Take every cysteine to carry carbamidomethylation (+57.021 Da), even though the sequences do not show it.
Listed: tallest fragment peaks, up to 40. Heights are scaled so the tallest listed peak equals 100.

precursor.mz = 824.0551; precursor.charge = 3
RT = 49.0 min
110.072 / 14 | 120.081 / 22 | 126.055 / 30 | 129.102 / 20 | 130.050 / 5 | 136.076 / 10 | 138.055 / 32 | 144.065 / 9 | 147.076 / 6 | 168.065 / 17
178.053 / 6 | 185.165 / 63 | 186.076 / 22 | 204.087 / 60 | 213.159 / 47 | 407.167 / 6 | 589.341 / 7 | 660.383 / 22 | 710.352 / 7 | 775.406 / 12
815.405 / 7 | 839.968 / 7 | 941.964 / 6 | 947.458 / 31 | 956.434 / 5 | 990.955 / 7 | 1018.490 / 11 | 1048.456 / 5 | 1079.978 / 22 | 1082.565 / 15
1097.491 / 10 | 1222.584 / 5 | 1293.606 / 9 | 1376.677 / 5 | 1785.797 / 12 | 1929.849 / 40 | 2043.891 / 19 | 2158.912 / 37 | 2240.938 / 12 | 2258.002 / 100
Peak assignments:
y_5	589.341
y_6 +A	660.383
y_7 +D	775.406
y_9 +GD	947.458
y_10 +A	1018.490
y_12 +GF	1222.584
y_13 +A	1293.606
y_17	1785.797
y_19 +GS	1929.849
y_20 +N	2043.891
y_21 +D	2158.912
y_21^2	1079.978
y_22 +V	2258.002
b_2 +LV	213.159
y_19-H2O^2	956.434
y_22-NH3	2240.938
a_2	185.165
immonium F	120.081
Best hit: LVVDNGSGM[Oxidation]CKAGFAGDDAPRAVF [99%]
PTMs: oxidation on M9
Formula: C105H164N30O35S2
Theoretical neutral mass: 2469.1417 Da
Matched intensity: 61%
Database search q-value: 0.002
From protein: Actin, cytoplasmic 1 (Actb, P60710)
Neutral mass: 2469.143 Da
Stretches of unproven order: L1-V2, G6-S7, G8-K11, G13-F14, G16-D17, P20-F24

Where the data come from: Sample: Mus musculus. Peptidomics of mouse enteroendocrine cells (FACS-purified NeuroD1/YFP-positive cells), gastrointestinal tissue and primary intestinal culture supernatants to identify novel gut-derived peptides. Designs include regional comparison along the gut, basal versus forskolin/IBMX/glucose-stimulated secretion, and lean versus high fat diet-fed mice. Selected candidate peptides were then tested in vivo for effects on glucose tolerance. Which protease was used? None; the peptides were measured undigested. Run on Q Exactive.